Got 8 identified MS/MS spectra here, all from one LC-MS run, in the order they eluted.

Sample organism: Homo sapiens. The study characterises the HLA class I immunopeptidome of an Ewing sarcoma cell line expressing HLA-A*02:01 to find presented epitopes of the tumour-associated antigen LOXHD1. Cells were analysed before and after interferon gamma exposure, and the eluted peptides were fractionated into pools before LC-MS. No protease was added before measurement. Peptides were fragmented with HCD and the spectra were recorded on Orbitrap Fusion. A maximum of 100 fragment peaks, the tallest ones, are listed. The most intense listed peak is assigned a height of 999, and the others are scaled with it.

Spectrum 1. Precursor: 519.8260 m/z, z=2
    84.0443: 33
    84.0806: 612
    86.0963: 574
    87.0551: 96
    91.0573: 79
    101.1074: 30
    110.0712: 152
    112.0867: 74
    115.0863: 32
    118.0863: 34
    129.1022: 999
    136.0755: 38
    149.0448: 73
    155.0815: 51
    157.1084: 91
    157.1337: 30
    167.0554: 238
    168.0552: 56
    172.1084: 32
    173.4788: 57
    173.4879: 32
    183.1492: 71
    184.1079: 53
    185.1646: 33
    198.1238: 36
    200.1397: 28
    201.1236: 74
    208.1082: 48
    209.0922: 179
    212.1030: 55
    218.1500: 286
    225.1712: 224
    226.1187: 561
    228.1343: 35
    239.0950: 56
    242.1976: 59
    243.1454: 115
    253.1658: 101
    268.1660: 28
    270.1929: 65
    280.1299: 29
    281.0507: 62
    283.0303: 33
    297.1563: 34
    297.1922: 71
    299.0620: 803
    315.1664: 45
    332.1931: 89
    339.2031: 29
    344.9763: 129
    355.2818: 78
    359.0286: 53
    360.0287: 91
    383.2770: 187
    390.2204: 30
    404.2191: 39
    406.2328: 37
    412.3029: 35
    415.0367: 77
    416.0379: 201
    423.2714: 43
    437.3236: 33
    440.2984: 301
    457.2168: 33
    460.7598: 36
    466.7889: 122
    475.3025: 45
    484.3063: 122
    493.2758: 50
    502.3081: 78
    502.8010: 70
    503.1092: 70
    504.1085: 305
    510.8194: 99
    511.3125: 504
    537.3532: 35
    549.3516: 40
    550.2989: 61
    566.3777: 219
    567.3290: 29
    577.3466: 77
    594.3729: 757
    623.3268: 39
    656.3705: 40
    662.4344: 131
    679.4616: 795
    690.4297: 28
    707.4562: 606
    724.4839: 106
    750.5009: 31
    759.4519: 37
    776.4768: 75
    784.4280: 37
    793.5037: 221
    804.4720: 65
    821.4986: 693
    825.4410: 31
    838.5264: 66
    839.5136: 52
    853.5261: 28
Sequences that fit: {"RILGPGLNKA": "99%"}
Theoretical neutral mass: 1037.6346 Da
Annotated peaks:
- 218.1500: y2
- 332.1931: y3
- 656.3705: y7
- 270.1929: b2
- 383.2770: b3
- 440.2984: b4
- 537.3532: b5
- 594.3729: b6
- 707.4562: b7
- 821.4986: b8
- 475.3025: b9(2+)
- 200.1397: y2-H2O
- 201.1236: y2-NH3
- 315.1664: y3-NH3
- 253.1658: b2-NH3
- 423.2714: b4-NH3
- 577.3466: b6-NH3
- 690.4297: b7-NH3
- 804.4720: b8-NH3
- 466.7889: b9-NH3(2+)
- 242.1976: a2
- 355.2818: a3
- 412.3029: a4
- 566.3777: a6
- 679.4616: a7
- 793.5037: a8
- 510.8194: precursor-H2O(2+)
- 511.3125: precursor-NH3(2+)
- 212.1030: int(GPG)
- 268.1660: int(LGP)
- 84.0806: immonium K-NH3
- 86.0963: immonium L/I
- 87.0551: immonium N
- 101.1074: immonium K
- 112.0867: immonium R-NH3

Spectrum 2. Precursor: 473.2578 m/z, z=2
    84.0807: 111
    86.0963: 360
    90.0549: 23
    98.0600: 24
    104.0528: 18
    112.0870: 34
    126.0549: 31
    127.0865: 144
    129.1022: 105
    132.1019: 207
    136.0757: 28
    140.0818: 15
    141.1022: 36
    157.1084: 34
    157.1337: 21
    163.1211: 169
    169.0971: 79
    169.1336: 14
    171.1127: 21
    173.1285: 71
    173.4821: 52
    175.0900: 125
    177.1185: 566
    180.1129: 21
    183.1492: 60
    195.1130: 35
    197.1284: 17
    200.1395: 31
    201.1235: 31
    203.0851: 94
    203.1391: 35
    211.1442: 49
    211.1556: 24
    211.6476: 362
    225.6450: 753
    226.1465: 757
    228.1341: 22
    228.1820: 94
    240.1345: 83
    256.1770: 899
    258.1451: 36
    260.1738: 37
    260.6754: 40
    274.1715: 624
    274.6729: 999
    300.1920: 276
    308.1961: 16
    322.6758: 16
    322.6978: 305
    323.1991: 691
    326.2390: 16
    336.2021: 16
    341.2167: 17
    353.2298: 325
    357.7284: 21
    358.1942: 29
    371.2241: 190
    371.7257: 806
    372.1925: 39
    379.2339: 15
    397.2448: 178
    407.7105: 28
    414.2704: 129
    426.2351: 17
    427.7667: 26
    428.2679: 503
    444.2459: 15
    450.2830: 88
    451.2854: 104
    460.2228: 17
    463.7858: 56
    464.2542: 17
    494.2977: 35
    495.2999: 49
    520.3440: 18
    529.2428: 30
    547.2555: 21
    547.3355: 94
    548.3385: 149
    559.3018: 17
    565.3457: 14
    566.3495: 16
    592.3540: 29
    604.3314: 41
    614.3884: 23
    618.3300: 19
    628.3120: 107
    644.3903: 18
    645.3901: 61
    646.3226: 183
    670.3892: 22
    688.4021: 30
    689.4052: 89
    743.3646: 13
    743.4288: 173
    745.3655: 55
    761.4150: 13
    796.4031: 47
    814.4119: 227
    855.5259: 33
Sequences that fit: {"AMEKSVPAI": "99%"}
Theoretical neutral mass: 944.5001 Da
Annotated peaks:
- 132.1019: y1
- 203.1391: y2
- 300.1920: y3
- 614.3884: y6
- 743.4288: y7
- 203.0851: b2
- 460.2228: b4
- 547.2555: b5
- 646.3226: b6
- 372.1925: b7(2+)
- 814.4119: b8
- 407.7105: b8(2+)
- 529.2428: b5-H2O
- 628.3120: b6-H2O
- 796.4031: b8-H2O
- 175.0900: a2
- 618.3300: a6
- 464.2542: precursor-H2O(2+)
- 84.0807: immonium K-NH3
- 86.0963: immonium L/I
- 104.0528: immonium M
Probably co-isolated: RVPPPPPIA, charge 2, m/z 472.29; its peaks: y1 90.0549, b2 256.1770, b3 353.2298, y4 397.2448, b4 450.2830, y5 494.2977, b5 547.3355, b6 644.3903, y7 688.4021

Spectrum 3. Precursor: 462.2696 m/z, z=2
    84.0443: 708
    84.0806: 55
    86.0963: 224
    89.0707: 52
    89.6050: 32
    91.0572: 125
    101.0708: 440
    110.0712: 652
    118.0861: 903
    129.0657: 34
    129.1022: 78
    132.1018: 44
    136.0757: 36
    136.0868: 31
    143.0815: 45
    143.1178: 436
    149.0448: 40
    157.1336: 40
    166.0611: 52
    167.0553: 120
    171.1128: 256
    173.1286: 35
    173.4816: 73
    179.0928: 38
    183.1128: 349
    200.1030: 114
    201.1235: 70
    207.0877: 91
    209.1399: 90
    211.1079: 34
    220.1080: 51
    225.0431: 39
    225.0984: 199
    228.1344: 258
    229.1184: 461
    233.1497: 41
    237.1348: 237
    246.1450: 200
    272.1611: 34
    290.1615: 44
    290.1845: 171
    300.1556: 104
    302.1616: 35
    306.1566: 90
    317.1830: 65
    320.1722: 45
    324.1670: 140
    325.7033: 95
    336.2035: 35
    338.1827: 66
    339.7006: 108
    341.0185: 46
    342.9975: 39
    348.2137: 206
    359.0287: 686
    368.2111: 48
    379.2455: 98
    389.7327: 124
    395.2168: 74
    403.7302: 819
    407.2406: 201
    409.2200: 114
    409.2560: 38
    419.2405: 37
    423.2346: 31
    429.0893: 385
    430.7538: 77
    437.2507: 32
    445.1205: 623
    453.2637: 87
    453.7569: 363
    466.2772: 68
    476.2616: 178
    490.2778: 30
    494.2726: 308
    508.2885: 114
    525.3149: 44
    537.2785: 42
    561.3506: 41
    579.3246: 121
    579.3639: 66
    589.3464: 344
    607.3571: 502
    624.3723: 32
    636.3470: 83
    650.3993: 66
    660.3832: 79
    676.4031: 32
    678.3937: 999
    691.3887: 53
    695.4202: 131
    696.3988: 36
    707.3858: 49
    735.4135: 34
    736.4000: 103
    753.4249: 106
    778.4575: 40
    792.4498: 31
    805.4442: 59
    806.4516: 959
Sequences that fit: {"SLVHAVAGAV": "98%"}
Theoretical neutral mass: 922.5236 Da
Annotated peaks:
- 118.0861: y1
- 246.1450: y3
- 317.1830: y4
- 201.1235: b2
- 437.2507: b4
- 508.2885: b5
- 607.3571: b6
- 678.3937: b7
- 339.7006: b7(2+)
- 735.4135: b8
- 368.2111: b8(2+)
- 806.4516: b9
- 403.7302: b9(2+)
- 171.1128: y2-H2O
- 228.1344: y3-H2O
- 183.1128: b2-H2O
- 419.2405: b4-H2O
- 490.2778: b5-H2O
- 589.3464: b6-H2O
- 660.3832: b7-H2O
- 173.1286: a2
- 409.2560: a4
- 579.3639: a6
- 650.3993: a7
- 778.4575: a9
- 453.2637: precursor-H2O(2+)
- 453.7569: precursor-NH3(2+)
- 101.0708: int(AG-CO)
- 129.0657: int(AG)
- 200.1030: int(AGA)
- 209.1399: int(VH-CO)
- 237.1348: int(VH)
- 407.2406: int(VHAV)
- 86.0963: immonium L/I
- 110.0712: immonium H

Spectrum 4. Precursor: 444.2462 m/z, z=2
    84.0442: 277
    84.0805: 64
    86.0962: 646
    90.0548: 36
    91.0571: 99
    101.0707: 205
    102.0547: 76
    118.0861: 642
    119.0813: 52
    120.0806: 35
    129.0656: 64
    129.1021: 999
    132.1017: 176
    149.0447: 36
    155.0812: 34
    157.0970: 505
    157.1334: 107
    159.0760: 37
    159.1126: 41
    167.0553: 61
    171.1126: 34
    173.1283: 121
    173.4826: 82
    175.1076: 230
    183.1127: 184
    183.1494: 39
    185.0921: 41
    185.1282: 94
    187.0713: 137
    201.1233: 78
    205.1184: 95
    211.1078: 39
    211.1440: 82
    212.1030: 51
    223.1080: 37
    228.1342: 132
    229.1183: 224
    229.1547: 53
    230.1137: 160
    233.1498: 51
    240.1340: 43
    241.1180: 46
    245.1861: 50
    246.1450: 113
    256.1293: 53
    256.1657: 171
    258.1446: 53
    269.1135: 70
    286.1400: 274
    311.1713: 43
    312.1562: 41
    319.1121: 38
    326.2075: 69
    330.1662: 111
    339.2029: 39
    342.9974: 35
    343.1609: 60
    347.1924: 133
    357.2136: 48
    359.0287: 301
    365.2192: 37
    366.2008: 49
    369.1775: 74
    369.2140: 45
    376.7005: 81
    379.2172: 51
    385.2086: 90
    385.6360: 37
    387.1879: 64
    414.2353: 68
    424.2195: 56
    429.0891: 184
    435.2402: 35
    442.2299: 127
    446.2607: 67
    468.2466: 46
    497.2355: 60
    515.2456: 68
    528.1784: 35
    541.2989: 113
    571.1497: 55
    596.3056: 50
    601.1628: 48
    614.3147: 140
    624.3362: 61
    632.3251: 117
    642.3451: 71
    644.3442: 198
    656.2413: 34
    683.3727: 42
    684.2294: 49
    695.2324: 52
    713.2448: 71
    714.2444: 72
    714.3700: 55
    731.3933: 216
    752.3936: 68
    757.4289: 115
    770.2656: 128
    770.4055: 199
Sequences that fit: {"GVVGEVTQV": "99%"}
Theoretical neutral mass: 886.4760 Da
Annotated peaks:
- 118.0861: y1
- 246.1450: y2
- 347.1924: y3
- 446.2607: y4
- 632.3251: y6
- 731.3933: y7
- 157.0970: b2
- 256.1657: b3
- 442.2299: b5
- 541.2989: b6
- 642.3451: b7
- 770.4055: b8
- 228.1342: y2-H2O
- 229.1183: y2-NH3
- 330.1662: y3-NH3
- 614.3147: y6-H2O
- 714.3700: y7-NH3
- 424.2195: b5-H2O
- 624.3362: b7-H2O
- 752.3936: b8-H2O
- 129.1021: a2
- 414.2353: a5
- 435.2402: precursor-H2O(2+)
- 286.1400: int(VGE)
- 385.2086: int(VVGE)
- 387.1879: int(GEVT)
- 84.0442: immonium E-H2O
- 101.0707: immonium Q
- 102.0547: immonium E

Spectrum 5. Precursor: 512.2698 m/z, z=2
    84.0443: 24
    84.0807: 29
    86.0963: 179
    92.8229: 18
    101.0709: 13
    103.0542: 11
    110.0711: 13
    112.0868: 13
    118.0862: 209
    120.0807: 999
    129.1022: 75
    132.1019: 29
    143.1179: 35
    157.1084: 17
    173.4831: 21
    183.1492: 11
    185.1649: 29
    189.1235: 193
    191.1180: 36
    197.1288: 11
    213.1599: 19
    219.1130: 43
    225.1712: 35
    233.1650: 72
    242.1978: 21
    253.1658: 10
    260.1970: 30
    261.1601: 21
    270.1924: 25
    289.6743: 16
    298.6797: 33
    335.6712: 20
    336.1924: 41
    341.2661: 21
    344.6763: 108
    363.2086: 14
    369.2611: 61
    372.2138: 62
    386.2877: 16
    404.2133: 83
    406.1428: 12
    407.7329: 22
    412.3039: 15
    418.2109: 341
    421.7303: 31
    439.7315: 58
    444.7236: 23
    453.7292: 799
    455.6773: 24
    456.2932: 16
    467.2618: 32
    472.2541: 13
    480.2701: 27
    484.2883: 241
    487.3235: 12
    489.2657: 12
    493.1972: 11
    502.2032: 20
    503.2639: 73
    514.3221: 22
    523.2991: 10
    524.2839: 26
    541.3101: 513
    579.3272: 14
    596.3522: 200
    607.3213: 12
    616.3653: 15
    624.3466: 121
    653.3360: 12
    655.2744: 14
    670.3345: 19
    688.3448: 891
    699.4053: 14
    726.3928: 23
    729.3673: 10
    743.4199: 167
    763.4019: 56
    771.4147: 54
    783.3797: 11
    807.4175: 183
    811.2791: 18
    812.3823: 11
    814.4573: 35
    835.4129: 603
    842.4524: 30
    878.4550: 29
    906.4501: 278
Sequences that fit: {"RIVDGM(ox)FAV": "99%"}
Theoretical neutral mass: 1022.5219 Da
Annotated peaks:
- 118.0862: y1
- 189.1235: y2
- 336.1924: y3
- 655.2744: y6
- 270.1924: b2
- 369.2611: b3
- 484.2883: b4
- 541.3101: b5
- 688.3448: b6
- 344.6763: b6(2+)
- 835.4129: b7
- 418.2109: b7(2+)
- 906.4501: b8
- 453.7292: b8(2+)
- 253.1658: b2-NH3
- 467.2618: b4-NH3
- 523.2991: b5-H2O
- 524.2839: b5-NH3
- 624.3466: b6-CH4SO
- 670.3345: b6-H2O
- 335.6712: b6-H2O(2+)
- 771.4147: b7-CH4SO
- 842.4524: b8-CH4SO
- 444.7236: b8-H2O(2+)
- 242.1978: a2
- 341.2661: a3
- 456.2932: a4
- 807.4175: a7
- 878.4550: a8
- 480.2701: precursor-CH4SO(2+)
- 503.2639: precursor-H2O(2+)
- 185.1649: int(IV-CO)
- 191.1180: int(FA-CO)
- 213.1599: int(IV)
- 219.1130: int(FA)
- 86.0963: immonium L/I
- 112.0868: immonium R-NH3
- 120.0807: immonium F

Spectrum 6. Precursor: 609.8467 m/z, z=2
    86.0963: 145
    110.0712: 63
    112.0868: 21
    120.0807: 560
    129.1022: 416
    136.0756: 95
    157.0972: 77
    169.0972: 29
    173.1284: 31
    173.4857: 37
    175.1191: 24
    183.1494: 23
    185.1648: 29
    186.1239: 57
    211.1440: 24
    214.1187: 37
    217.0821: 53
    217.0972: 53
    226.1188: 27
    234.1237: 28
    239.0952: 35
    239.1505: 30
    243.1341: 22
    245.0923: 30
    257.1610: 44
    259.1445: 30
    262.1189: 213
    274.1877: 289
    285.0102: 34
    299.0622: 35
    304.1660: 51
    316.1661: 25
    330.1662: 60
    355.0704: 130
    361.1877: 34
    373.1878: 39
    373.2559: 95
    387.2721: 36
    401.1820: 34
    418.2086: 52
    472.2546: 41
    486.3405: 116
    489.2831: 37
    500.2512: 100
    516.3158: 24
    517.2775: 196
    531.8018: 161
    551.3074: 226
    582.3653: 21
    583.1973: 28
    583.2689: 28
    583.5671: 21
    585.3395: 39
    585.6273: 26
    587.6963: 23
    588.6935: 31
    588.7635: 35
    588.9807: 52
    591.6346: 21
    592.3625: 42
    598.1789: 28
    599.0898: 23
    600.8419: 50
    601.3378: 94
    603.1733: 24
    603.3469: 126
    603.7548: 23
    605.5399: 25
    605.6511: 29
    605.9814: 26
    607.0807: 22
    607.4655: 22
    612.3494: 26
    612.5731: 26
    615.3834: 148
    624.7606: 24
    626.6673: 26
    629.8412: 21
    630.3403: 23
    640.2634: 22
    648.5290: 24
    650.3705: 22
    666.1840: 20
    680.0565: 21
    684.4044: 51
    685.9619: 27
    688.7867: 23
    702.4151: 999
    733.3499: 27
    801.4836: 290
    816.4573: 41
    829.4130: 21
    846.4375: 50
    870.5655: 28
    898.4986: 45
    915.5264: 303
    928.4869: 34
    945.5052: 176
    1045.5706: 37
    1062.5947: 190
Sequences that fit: {"GVFNVSELVRV": "99%"}
Theoretical neutral mass: 1217.6768 Da
Annotated peaks:
- 274.1877: y2
- 373.2559: y3
- 486.3405: y4
- 615.3834: y5
- 702.4151: y6
- 801.4836: y7
- 915.5264: y8
- 1062.5947: y9
- 531.8018: y9(2+)
- 157.0972: b2
- 304.1660: b3
- 418.2086: b4
- 517.2775: b5
- 733.3499: b7
- 846.4375: b8
- 945.5052: b9
- 551.3074: b10(2+)
- 257.1610: y2-NH3
- 684.4044: y6-H2O
- 898.4986: y8-NH3
- 1045.5706: y9-NH3
- 401.1820: b4-NH3
- 500.2512: b5-NH3
- 829.4130: b8-NH3
- 928.4869: b9-NH3
- 129.1022: a2
- 489.2831: a5
- 600.8419: precursor-H2O(2+)
- 601.3378: precursor-NH3(2+)
- 186.1239: int(NV-CO)
- 214.1187: int(NV)
- 217.0821: int(SE)
- 234.1237: int(FN-CO)
- 243.1341: int(EL)
- 262.1189: int(FN)
- 330.1662: int(SEL)
- 361.1877: int(VFN)
- 86.0963: immonium L/I
- 112.0868: immonium R-NH3
- 120.0807: immonium F

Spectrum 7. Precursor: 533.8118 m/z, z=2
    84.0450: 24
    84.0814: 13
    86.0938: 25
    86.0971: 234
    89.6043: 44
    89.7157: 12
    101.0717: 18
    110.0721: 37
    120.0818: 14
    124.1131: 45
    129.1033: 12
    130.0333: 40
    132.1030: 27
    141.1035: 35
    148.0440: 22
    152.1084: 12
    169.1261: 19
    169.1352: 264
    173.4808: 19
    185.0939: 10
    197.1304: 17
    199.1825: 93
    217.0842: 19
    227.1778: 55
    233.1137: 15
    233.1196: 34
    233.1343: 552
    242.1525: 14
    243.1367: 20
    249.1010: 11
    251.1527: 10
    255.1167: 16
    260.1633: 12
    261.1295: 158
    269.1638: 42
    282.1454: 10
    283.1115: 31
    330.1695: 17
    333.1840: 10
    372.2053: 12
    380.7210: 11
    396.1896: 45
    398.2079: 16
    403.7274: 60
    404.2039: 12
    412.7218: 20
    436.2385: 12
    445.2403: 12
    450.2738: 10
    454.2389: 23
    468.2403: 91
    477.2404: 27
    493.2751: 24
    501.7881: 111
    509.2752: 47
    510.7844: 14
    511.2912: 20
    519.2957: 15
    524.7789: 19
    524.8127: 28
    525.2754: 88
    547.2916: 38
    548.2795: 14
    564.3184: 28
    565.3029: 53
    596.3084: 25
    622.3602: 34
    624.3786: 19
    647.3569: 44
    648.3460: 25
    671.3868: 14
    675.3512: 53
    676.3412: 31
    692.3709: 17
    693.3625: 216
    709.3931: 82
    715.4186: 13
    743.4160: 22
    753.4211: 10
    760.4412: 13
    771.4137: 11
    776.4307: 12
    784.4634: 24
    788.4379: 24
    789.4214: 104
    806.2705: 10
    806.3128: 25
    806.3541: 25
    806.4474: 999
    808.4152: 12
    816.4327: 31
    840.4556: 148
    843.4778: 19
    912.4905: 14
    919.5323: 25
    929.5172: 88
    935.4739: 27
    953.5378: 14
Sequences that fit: {"LLSELLEHL": "90%"}
Theoretical neutral mass: 1065.6070 Da
Annotated peaks:
- 132.1030: y1
- 269.1638: y2
- 398.2079: y3
- 511.2912: y4
- 624.3786: y5
- 753.4211: y6
- 840.4556: y7
- 953.5378: y8
- 227.1778: b2
- 251.1527: y2-H2O
- 199.1825: a2
- 524.8127: precursor-H2O(2+)
- 84.0450: immonium E-H2O
- 86.0971: immonium L/I
- 110.0721: immonium H

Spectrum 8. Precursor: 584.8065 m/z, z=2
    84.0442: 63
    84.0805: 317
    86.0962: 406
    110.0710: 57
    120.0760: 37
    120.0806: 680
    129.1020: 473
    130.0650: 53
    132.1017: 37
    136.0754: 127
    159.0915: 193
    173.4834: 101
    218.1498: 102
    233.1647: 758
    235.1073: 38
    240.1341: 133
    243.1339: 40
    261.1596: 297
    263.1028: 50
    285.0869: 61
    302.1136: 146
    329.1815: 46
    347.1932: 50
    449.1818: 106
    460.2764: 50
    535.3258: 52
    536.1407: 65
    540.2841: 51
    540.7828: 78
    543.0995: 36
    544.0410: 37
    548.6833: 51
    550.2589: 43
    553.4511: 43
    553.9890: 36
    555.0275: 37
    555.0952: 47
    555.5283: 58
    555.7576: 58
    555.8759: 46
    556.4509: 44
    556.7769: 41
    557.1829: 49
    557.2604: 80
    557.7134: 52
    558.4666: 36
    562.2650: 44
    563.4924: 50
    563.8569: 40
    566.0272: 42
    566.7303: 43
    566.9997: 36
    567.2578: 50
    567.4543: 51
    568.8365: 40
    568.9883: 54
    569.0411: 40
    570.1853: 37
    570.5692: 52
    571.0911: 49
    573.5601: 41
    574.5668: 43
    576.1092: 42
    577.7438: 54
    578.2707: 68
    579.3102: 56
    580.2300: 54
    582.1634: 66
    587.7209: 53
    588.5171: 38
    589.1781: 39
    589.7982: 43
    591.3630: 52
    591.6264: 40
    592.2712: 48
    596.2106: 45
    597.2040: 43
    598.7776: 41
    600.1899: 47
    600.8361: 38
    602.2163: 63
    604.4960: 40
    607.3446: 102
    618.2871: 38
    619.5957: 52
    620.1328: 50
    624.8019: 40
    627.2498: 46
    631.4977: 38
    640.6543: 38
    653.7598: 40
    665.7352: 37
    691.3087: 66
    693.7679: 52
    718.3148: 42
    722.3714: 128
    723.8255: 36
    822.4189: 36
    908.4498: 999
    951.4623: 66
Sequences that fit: {"FIWDFLEKA": "99%"}
Theoretical neutral mass: 1167.5964 Da
Annotated peaks:
- 218.1498: y2
- 347.1932: y3
- 460.2764: y4
- 607.3446: y5
- 722.3714: y6
- 908.4498: y7
- 261.1596: b2
- 562.2650: b4
- 822.4189: b6
- 951.4623: b7
- 540.2841: b8(2+)
- 329.1815: y3-H2O
- 233.1647: a2
- 235.1073: int(DF-CO)
- 243.1339: int(LE)
- 263.1028: int(DF)
- 302.1136: int(WD)
- 449.1818: int(WDF)
- 84.0442: immonium E-H2O
- 84.0805: immonium K-NH3
- 86.0962: immonium L/I
- 120.0806: immonium F
- 159.0915: immonium W